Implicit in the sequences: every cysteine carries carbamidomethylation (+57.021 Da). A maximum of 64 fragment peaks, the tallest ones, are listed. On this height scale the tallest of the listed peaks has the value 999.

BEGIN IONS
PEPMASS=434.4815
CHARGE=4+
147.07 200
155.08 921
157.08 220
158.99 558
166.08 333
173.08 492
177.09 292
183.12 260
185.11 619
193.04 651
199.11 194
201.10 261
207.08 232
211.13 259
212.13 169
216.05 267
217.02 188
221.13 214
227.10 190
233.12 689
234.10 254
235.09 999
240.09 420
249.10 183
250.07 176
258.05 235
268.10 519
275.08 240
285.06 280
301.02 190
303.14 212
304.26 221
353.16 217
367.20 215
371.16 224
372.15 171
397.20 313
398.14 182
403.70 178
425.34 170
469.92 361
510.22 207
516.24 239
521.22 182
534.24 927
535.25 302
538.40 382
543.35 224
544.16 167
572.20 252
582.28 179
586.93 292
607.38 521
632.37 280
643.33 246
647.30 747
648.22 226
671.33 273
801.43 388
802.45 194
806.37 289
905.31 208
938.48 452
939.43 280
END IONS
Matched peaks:
y1: 155.08
y2: 268.10
y3: 367.20
y5: 643.33
y7: 801.43
y8: 938.48
y8++: 469.92
y9++: 538.40
y10++: 586.93
b2: 158.99
b3: 216.05
b4: 303.14
b4-H2O: 285.06
a4: 275.08
y7 iso1: 802.45
y8 iso1: 939.43
Best hit: SAGSLFPHHGTFEVIK(+8) - 0.99
Error: -0.7 ppm; Bond coverage: 11 of 15; Taxon: Homo sapiens; Stretches of unproven order: S1-A2, L5-F6, G10-T11, F12-E13

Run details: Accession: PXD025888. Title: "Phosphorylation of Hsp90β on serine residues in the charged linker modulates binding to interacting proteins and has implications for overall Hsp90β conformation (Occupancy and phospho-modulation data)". The specimen is from Homo sapiens. What were the spectra measured on? Orbitrap Fusion. The fragment scans are low resolution (about ±0.5 m/z).